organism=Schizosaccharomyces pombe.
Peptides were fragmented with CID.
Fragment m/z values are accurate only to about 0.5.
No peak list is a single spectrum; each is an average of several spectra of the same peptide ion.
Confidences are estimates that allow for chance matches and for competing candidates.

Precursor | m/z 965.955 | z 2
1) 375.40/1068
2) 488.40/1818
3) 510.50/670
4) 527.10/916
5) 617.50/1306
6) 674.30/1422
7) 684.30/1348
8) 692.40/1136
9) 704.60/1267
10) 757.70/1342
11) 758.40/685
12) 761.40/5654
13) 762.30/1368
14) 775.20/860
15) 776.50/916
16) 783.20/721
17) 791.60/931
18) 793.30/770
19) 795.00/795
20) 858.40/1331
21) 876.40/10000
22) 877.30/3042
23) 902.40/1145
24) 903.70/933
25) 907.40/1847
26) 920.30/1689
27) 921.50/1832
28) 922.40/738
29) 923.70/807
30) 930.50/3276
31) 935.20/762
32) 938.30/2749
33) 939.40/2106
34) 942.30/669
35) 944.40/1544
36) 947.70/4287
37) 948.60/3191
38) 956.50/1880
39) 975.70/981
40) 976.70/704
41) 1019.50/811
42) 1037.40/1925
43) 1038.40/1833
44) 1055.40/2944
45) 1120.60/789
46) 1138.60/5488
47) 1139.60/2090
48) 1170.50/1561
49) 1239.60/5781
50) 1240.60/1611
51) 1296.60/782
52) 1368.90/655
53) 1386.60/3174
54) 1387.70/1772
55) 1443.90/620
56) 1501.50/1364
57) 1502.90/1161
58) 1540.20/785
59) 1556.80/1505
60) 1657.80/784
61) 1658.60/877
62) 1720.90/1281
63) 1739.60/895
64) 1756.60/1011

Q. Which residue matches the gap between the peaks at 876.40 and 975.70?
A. The separation is 99.30, consistent with valine (V) at residue mass 99.07.

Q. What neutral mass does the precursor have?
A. Taking the proton mass 1.00728 off the m/z and then multiplying by 2 gives 1929.895 Da.

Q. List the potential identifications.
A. EVNSDFTYVDGSELTVR [99%]

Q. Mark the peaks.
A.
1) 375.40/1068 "y3"
2) 488.40/1818 "y4"
3) 510.50/670 "unassigned"
4) 527.10/916 "b5-18"
5) 617.50/1306 "y5"
6) 674.30/1422 "b6-18"
7) 684.30/1348 "unassigned"
8) 692.40/1136 "b6"
9) 704.60/1267 "y6"
10) 757.70/1342 "unassigned"
11) 758.40/685 "unassigned"
12) 761.40/5654 "y7"
13) 762.30/1368 "y7 13C"
14) 775.20/860 "b7-18"
15) 776.50/916 "b7-17"
16) 783.20/721 "unassigned"
17) 791.60/931 "unassigned"
18) 793.30/770 "b7"
19) 795.00/795 "y14(2+)"
20) 858.40/1331 "y8-18"
21) 876.40/10000 "y8"
22) 877.30/3042 "y8 13C"
23) 902.40/1145 "unassigned"
24) 903.70/933 "unassigned"
25) 907.40/1847 "unassigned"
26) 920.30/1689 "unassigned"
27) 921.50/1832 "unassigned"
28) 922.40/738 "unassigned"
29) 923.70/807 "unassigned"
30) 930.50/3276 "unassigned"
31) 935.20/762 "unassigned"
32) 938.30/2749 "b8-18"
33) 939.40/2106 "unassigned"
34) 942.30/669 "unassigned"
35) 944.40/1544 "unassigned"
36) 947.70/4287 "unassigned"
37) 948.60/3191 "unassigned"
38) 956.50/1880 "b8"
39) 975.70/981 "y9"
40) 976.70/704 "y9 13C"
41) 1019.50/811 "unassigned"
42) 1037.40/1925 "b9-18"
43) 1038.40/1833 "unassigned"
44) 1055.40/2944 "b9"
45) 1120.60/789 "y10-18"
46) 1138.60/5488 "y10"
47) 1139.60/2090 "y10 13C"
48) 1170.50/1561 "b10"
49) 1239.60/5781 "y11"
50) 1240.60/1611 "y11 13C"
51) 1296.60/782 "b12-18"
52) 1368.90/655 "y12-18"
53) 1386.60/3174 "y12"
54) 1387.70/1772 "y12 13C"
55) 1443.90/620 "unassigned"
56) 1501.50/1364 "y13"
57) 1502.90/1161 "unassigned"
58) 1540.20/785 "unassigned"
59) 1556.80/1505 "b14"
60) 1657.80/784 "b15"
61) 1658.60/877 "unassigned"
62) 1720.90/1281 "unassigned"
63) 1739.60/895 "unassigned"
64) 1756.60/1011 "b16"

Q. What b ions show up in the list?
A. b6, b7, b8, b9, b10, b14, b15 and b16.

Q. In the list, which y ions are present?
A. y3, y4, y5, y6, y7, y8, y9, y10, y11, y12, y13 and y14.